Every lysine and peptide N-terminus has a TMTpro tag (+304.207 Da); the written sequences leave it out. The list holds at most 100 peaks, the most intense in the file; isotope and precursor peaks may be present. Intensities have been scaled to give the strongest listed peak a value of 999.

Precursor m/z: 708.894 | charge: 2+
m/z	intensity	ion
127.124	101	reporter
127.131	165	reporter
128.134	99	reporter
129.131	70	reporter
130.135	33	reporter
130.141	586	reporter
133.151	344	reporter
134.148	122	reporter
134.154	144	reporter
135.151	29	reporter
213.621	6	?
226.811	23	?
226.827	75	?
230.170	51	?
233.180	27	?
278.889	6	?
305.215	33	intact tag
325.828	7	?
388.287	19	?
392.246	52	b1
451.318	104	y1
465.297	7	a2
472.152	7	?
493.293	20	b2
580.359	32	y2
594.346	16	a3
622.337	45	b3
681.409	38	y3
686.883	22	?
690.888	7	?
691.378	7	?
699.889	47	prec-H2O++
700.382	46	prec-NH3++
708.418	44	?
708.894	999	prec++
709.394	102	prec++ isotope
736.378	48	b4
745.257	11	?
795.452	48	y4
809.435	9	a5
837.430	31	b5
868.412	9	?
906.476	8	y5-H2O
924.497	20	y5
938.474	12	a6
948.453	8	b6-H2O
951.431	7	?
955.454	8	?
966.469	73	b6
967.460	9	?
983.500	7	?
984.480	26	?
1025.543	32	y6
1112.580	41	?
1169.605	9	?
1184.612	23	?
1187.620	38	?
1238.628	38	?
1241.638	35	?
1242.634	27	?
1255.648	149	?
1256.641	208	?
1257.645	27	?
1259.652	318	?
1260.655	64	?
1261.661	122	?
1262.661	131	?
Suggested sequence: STENTEK
Confidence: firm
Mods: only the fixed ones
Chemical formula: C47[13C]14H103N11[15N]4O22
Calculated monoisotopic mass: 1415.7753 Da
Backbone bonds with an ion: 6 of 6
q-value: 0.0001
Stretches of unproven order: none

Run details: Digestion of the proteins employed trypsin. The measurements were made on Orbitrap Fusion Lumos.